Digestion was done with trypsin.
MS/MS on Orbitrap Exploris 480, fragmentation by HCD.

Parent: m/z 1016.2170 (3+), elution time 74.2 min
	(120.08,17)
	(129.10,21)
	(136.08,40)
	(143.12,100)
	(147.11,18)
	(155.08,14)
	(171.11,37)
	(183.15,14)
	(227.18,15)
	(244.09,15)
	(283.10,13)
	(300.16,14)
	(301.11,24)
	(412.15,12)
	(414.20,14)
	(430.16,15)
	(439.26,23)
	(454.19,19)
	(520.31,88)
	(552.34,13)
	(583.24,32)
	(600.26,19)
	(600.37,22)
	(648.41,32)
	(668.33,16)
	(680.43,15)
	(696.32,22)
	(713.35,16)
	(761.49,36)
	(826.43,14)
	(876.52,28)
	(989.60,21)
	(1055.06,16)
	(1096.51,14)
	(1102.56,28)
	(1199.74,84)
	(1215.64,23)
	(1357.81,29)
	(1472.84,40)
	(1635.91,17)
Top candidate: GIEGNEILISSIDAYNGTPLLDIKPYIK
Probability correct: 90%
Calculated mass: 3045.6274 Da | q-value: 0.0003
Fragment annotation: y1-18 129.10, immonium Y 136.08, a2 143.12, y1 147.11, b2 171.11, internal-IL 227.18, internal-NE 244.09, internal-EGN-18 283.10, b3 300.16, internal-EGN 301.11, internal-IEGN 414.20, internal-EGNE 430.16, internal-PLLD 439.26, b5-17 454.19, y4 520.31, internal-PLLDI 552.34, b6-17 583.24, b6 600.26, y10^2 600.37, y5 648.41, internal-PLLDIK 680.43, b7-17 696.32, b7 713.35, y6 761.49, b8 826.43, y7 876.52, y8 989.60, y10 1199.74, y12 1357.81